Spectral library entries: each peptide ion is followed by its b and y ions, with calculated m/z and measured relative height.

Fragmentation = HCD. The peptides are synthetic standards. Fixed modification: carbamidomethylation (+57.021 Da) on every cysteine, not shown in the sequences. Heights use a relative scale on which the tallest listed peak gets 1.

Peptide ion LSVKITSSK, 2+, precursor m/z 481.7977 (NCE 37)
147.11: 0.46 y1
201.12: 0.37 b2
234.14: 0.33 y2
300.19: 0.02 b3
321.18: 0.35 y3
332.21: 0.31 y6^2
381.74: 0.14 y7^2
422.22: 0.81 y4
425.26: 0.51 y8^2
428.29: 0.20 b4
535.31: 0.97 y5
541.37: 0.11 b5
642.42: 0.04 b6
663.40: 1.00 y6
729.45: 0.03 b7
762.47: 0.33 y7
849.50: 0.49 y8

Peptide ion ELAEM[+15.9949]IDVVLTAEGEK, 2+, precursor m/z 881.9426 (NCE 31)
147.11: 0.19 y1
243.13: 0.27 b2
314.17: 0.06 b3
333.18: 0.13 y3
443.21: 0.07 b4
462.22: 0.17 y4
533.26: 0.26 y5
590.25: 0.15 b5
634.30: 0.43 y6
660.84: 0.10 y12^2
725.36: 0.19 y13^2
747.39: 0.58 y7
817.42: 0.05 y15^2
846.46: 0.55 y8
945.53: 0.27 y9
1060.55: 1.00 y10
1173.64: 0.59 y11
1320.67: 0.27 y12
1449.71: 0.19 y13
1520.75: 0.05 y14

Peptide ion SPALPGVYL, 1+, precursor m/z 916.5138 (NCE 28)
185.09: 0.02 b2
256.13: 0.30 b3
295.17: 0.05 y2
369.21: 0.20 b4
394.23: 0.01 y3
466.27: 0.02 b5
523.29: 0.04 b6
548.31: 1.00 y5
622.36: 0.21 b7
661.39: 0.08 y6
785.42: 0.06 b8

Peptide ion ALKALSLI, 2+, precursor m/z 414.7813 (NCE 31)
132.10: 1.00 y1
185.13: 0.15 b2
245.19: 0.16 y2
313.22: 0.13 b3
384.26: 0.14 b4
497.34: 0.08 b5
584.38: 0.41 b6
644.43: 0.13 y6
697.46: 0.18 b7

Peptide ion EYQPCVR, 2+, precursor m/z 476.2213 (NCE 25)
175.12: 0.05 y1
266.14: 0.12 y4^2
274.19: 0.02 y2
293.11: 0.04 b2
330.17: 0.01 y5^2
421.17: 0.03 b3
434.22: 0.03 y3
531.27: 1.00 y4
659.33: 0.15 y5

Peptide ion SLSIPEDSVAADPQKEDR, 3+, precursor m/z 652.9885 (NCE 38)
175.12: 0.20 y1
201.12: 0.29 b2
288.16: 0.17 b3
290.15: 0.07 y2
386.70: 0.06 y6^2
419.19: 0.04 y3
515.25: 0.02 y9^2
547.28: 0.04 y4
665.82: 0.03 y12^2
675.34: 0.03 y5
730.34: 0.02 y13^2
772.39: 1.00 y6
778.86: 0.11 y14^2
887.42: 0.10 y7
958.46: 0.13 y8
1029.50: 0.25 y9
1128.56: 0.05 y10
1215.60: 0.05 y11
1330.62: 0.05 y12

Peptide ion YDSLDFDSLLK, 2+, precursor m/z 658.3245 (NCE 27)
147.11: 0.08 y1
260.20: 0.08 y2
279.10: 0.71 b2
366.13: 0.32 b3
373.28: 0.03 y3
460.31: 0.11 y4
475.76: 0.01 y8^2
479.21: 0.02 b4
519.28: 0.03 y9^2
575.34: 0.12 y5
594.24: 0.05 b5
722.41: 0.31 y6
837.44: 0.95 y7
950.52: 0.29 y8
1037.55: 1.00 y9
1056.45: 0.01 b9
1152.58: 0.36 y10

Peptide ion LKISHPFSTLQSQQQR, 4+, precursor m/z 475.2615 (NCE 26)
175.12: 0.12 y1
216.12: 0.02 y3^2
242.19: 0.09 b2
280.15: 0.02 y4^2
303.18: 0.27 y2
304.18: 0.02 b8^3
323.67: 0.08 y5^2
355.27: 0.02 b3
412.24: 0.04 b7^2
431.24: 0.83 y3
447.25: 0.08 b12^3
455.76: 0.04 b8^2
506.28: 0.76 b9^2
559.29: 0.38 y4
562.83: 0.71 b10^2
575.31: 0.03 b15^3
579.36: 0.17 b5
626.86: 0.22 b11^2
646.33: 1.00 y5
670.37: 0.06 b12^2
774.39: 0.13 y6
823.48: 0.01 b7
1011.56: 0.13 b9
1124.65: 0.04 b10

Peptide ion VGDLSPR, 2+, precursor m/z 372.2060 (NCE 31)
157.10: 0.14 b2
175.12: 0.08 y1
272.12: 0.12 b3
272.17: 0.12 y2
359.20: 0.21 y3
472.29: 0.71 y4
587.31: 0.32 y5
644.34: 1.00 y6

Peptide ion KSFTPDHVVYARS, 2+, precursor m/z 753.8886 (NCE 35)
216.13: 0.06 b2
262.15: 0.03 y2
333.19: 0.08 y3
363.20: 0.04 b3
407.20: 0.02 b7^2
416.23: 0.14 y7^2
456.73: 0.02 b8^2
464.25: 0.09 b4
473.74: 0.04 y8^2
496.25: 0.17 y4
522.27: 0.28 y9^2
572.79: 0.14 y10^2
595.32: 0.28 y5
646.33: 0.05 y11^2
676.33: 0.06 b6
689.84: 0.11 y12^2
694.39: 0.21 y6
701.37: 0.06 b12^2
813.39: 0.03 b7
831.45: 0.62 y7
912.46: 0.04 b8
946.47: 0.11 y8
1011.53: 0.02 b9
1043.53: 1.00 y9
1144.57: 0.15 y10
1291.64: 0.08 y11
1378.68: 0.08 y12

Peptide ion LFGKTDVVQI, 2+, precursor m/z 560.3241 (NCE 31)
132.10: 0.23 y1
260.16: 0.20 y2
261.16: 0.15 b2
381.21: 0.06 b7^2
662.35: 0.15 b6
761.42: 1.00 b7
859.49: 0.32 y8
860.49: 0.58 b8
988.55: 0.11 b9
1006.56: 0.08 y9